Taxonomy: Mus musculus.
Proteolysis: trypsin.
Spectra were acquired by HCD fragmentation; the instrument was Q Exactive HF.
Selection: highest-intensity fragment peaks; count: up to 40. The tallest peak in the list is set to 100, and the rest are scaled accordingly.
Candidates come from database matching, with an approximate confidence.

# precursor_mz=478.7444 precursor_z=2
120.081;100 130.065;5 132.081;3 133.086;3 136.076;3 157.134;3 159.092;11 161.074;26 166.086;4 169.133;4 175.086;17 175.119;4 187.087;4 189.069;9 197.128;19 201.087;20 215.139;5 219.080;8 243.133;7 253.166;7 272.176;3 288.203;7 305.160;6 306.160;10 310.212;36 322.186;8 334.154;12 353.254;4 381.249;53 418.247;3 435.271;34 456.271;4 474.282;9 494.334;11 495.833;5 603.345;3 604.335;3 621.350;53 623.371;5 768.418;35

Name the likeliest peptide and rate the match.
  GMFWLRF [99%]

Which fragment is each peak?
y1	166.086
y2	322.186
y3	435.271
y4	621.350
y5	768.418
b2	189.069
y2-NH3	305.160
y3-NH3	418.247
a2	161.074
int(FW-CO)	306.160
int(FW)	334.154
int(WLR)	456.271
imm F	120.081
imm W	159.092

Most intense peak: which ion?
The annotation at m/z 120.081 is imm F, which stands for the immonium ion of phenylalanine.

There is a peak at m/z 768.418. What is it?
The ion at m/z 768.418 is y5, corresponding to the last 5 residues (FWLRF), charge 1+.